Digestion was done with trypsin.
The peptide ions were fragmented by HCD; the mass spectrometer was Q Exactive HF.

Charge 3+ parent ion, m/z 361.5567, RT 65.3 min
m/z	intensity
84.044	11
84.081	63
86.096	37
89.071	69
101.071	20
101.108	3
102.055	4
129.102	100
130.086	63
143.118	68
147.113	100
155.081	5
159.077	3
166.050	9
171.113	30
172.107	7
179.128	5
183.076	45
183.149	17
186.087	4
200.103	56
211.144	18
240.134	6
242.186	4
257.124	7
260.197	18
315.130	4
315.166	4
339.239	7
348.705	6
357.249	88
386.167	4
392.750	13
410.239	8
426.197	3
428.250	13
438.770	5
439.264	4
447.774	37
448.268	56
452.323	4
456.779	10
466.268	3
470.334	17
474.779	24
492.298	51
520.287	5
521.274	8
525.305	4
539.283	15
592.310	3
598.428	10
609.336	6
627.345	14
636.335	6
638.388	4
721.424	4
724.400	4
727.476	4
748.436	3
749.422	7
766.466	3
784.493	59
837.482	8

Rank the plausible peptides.
VAQGEKLPLK - confident, 99%

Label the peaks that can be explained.
147.113 y1
260.197 y2
357.249 y3
179.128 y3(2+)
470.334 y4
598.428 y5
727.476 y6
784.493 y7
392.750 y7(2+)
456.779 y8(2+)
492.298 y9(2+)
171.113 b2
129.102 y1-H2O
130.086 y1-NH3
242.186 y2-H2O
339.239 y3-H2O
452.323 y4-H2O
447.774 y8-H2O(2+)
448.268 y8-NH3(2+)
143.118 a2
172.107 internal AQ-CO
183.149 internal LP-CO
186.087 internal QG
200.103 internal AQ
211.144 internal LP
257.124 internal AQG
315.130 internal QGE
315.166 internal GEK
386.167 internal AQGE
428.250 internal GEKL
84.044 imm E-H2O
84.081 imm K-NH3
86.096 imm L/I
101.071 imm Q
101.108 imm K
102.055 imm E

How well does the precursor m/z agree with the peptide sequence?
The error is -1.2 ppm, given a calculated m/z of 361.5571.

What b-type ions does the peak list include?
b2.

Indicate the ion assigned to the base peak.
The m/z 147.113 peak is y1, meaning the last residue (K), charge 1+.